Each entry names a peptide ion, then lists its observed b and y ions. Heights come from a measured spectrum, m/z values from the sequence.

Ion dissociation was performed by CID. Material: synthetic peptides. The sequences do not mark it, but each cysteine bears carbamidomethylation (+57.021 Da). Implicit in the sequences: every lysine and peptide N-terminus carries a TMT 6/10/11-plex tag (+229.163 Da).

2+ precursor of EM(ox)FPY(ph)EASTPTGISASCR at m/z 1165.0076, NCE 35
948.4567 = 100 "y9+"
1676.6986 = 63 "y15+"
653.3166 = 35 "b3+"
1207.5736 = 27 "y12+"
1049.5044 = 25 "y10+"
580.2508 = 23 "y5+"
1122.4417 = 21 "b6+"
1823.7670 = 19 "y16+"
1136.5365 = 18 "y11+"
750.3694 = 16 "b4+"
506.2482 = 14 "b2+"
359.2128 = 12 "b1+"
1193.4788 = 11 "b7+"
1749.7644 = 10 "b13+"
1579.6589 = 8 "b11+"
493.2188 = 6 "y4+"
993.3990 = 6 "b5+"
1907.8336 = 6 "b15+"
422.1816 = 5 "y3+"
693.3348 = 5 "y6+"
1336.6162 = 5 "y13+"
1970.8024 = 5 "y17+"
1280.5107 = 4 "b8+"
838.8529 = 3 "y15++"
851.4040 = 3 "y8+"
912.3871 = 3 "y16++"
1381.5585 = 3 "b9+"
985.9048 = 2 "y17++"
335.1496 = 1 "y2+"
1636.6803 = 1 "b12+"

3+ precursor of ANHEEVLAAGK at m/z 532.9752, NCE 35
547.2956 = 100 "b8++"
582.8141 = 88 "b9++"
511.7770 = 83 "b7++"
433.2972 = 74 "y2+"
455.2350 = 65 "b6++"
504.3343 = 45 "y3+"
575.3714 = 31 "y4+"
611.3249 = 18 "b10++"
405.7008 = 14 "b5++"
376.2757 = 12 "y1+"
688.4555 = 11 "y5+"
341.1795 = 2 "b4++"
523.3082 = 2 "y8++"
552.3091 = 2 "b3+"
787.5239 = 2 "y6+"
415.2502 = 1 "b2+"
681.3517 = 1 "b4+"
909.4628 = 1 "b6+"

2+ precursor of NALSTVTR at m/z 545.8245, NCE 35
528.3343 = 100 "b3+"
916.5301 = 87 "b7+"
716.4140 = 84 "b5+"
815.4824 = 82 "b6+"
747.4359 = 69 "y7+"
415.2502 = 67 "b2+"
676.3988 = 61 "y6+"
344.2131 = 58 "b1+"
175.1190 = 51 "y1+"
615.3663 = 43 "b4+"
563.3148 = 42 "y5+"
476.2827 = 13 "y4+"
375.2350 = 9 "y3+"
276.1666 = 8 "y2+"
338.7030 = 1 "y6++"
374.2216 = 1 "y7++"

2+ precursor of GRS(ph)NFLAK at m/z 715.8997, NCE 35
376.2757 = 100 "y1+"
707.4653 = 63 "y4+"
447.3128 = 33 "y2+"
560.3969 = 28 "y3+"
821.5082 = 26 "y5+"
1055.5237 = 22 "b7+"
443.2928 = 19 "b2+"
984.4866 = 13 "b6+"
988.5066 = 13 "y6+"
528.2654 = 9 "b7++"
871.4025 = 9 "b5+"
572.8075 = 5 "y7++"
287.1917 = 3 "b1+"
610.2911 = 3 "b3+"
724.3340 = 3 "b4+"
436.2049 = 2 "b5++"
494.7570 = 1 "y6++"

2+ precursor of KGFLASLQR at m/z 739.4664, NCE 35
652.4105 = 100 "b8++"
531.8392 = 98 "b6++"
891.5047 = 96 "y8+"
1303.8138 = 74 "b8+"
587.4281 = 59 "b1+"
488.3232 = 48 "b5++"
588.3813 = 47 "b7++"
904.6021 = 36 "b4+"
975.6392 = 36 "b5+"
574.3307 = 35 "y5+"
452.8047 = 28 "b4++"
1062.6711 = 27 "b6+"
1175.7552 = 25 "b7+"
644.4496 = 21 "b2+"
791.5180 = 21 "b3+"
687.4148 = 19 "y6+"
503.2936 = 16 "y4+"
834.4832 = 13 "y7+"
416.2616 = 6 "y3+"
303.1775 = 5 "y2+"
252.1505 = 2 "y4++"
344.2110 = 2 "y6++"
287.6690 = 1 "y5++"
417.7452 = 1 "y7++"

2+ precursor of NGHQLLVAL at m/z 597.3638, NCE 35
496.2979 = 100 "b7++"
446.7637 = 86 "b6++"
531.8165 = 80 "b8++"
390.2217 = 32 "b5++"
333.6797 = 9 "b4++"
892.5202 = 5 "b6+"
779.4362 = 4 "b5+"
538.2935 = 3 "b3+"
666.3521 = 3 "b4+"

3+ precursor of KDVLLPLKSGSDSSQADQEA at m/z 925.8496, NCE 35
971.1030 = 100 "b12++"
1215.1964 = 77 "b17++"
1122.1643 = 63 "b15++"
1157.6829 = 60 "b16++"
514.3494 = 51 "b5++"
798.0468 = 40 "b8++"
351.7312 = 30 "b2++"
1027.6915 = 30 "b5+"
1279.2257 = 28 "b18++"
457.8074 = 21 "b4++"
1014.6190 = 19 "b13++"
841.5628 = 16 "b9++"
870.0735 = 16 "b10++"
702.4550 = 14 "b2+"
748.3108 = 14 "y7+"
1058.1350 = 14 "b14++"
401.2654 = 12 "b3++"
874.9286 = 12 "y15++"
835.3428 = 9 "y8+"
950.3698 = 9 "y9+"
619.4178 = 7 "b7++"
801.5234 = 7 "b3+"
914.6075 = 7 "b4+"
1181.4553 = 7 "y12+"
1748.8500 = 7 "y15+"
587.4281 = 5 "b1+"
661.2787 = 5 "y6+"
913.5895 = 5 "b11++"
1094.4232 = 5 "y11+"
533.2202 = 2 "y5+"
562.8758 = 2 "b6++"
769.8602 = 2 "y13++"
1237.8284 = 2 "b7+"